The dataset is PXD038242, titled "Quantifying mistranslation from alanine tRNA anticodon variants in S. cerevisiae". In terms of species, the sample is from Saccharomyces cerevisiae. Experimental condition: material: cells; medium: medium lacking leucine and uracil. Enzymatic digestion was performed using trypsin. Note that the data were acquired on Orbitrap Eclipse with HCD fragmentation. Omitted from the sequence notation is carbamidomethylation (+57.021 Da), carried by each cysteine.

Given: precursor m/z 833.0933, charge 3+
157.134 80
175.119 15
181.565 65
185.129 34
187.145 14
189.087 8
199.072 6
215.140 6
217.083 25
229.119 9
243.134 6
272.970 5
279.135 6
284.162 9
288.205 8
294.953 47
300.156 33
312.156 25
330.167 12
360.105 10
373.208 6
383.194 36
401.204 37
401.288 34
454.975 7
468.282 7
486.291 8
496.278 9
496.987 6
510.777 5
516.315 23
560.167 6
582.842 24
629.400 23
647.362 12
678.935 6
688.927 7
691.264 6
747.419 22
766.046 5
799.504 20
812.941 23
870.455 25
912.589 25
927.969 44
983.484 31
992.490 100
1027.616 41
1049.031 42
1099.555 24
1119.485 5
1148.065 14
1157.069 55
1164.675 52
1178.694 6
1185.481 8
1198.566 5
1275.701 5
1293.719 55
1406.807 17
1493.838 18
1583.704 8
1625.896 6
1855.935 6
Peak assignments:
- y1+ +R, 175.119
- y2+ +L, 288.205
- y3+ +L, 401.288
- y4+ +D, 516.315
- y5+ +I, 629.400
- y6+ +K[Acetyl], 799.504
- y7+ +L, 912.589
- y8+ +D, 1027.616
- y9+ +H, 1164.675
- y9++, 582.842
- y10+ +E, 1293.719
- y10++, 647.362
- y11+ +I, 1406.807
- y12+ +S, 1493.838
- y12++, 747.419
- y13++ +M, 812.941
- y14++ +D, 870.455
- y15++ +D, 927.969
- y16++ +E, 992.490
- y17++ +I, 1049.031
- y18++ +T, 1099.555
- y19++ +D, 1157.069
- b2+ +AL, 185.129
- b3+ +D, 300.156
- b4+ +T, 401.204
- y10-H2O+, 1275.701
- y16-H2O++, 983.484
- y19-H2O++, 1148.065
- b4-H2O+, 383.194
- b5-H2O+, 496.278
- a2+, 157.134
- a4+, 373.208
- int. TI-CO, 187.145
- int. DT-CO, 189.087
- int. DT-H2O, 199.072
- int. TI, 215.140
- int. DT, 217.083
- int. LD, 229.119
- int. IE, 243.134
- int. LDT-H2O, 312.156
- int. LDT, 330.167
- int. EDD, 360.105
Assignment: ALDTIEDDMSIEHDLK[Acetyl]IDLLR - 0.99
Monoisotopic mass: 2496.2418 Da
Precursor error: +6.5 ppm
Matched intensity: 82%
Bond coverage: 19 of 20
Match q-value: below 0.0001
Source protein: Squalene synthase ERG9 (ERG9, P29704)
Location: 77-97
Organism: Saccharomyces cerevisiae
Residues whose order the peaks leave open: A1-L2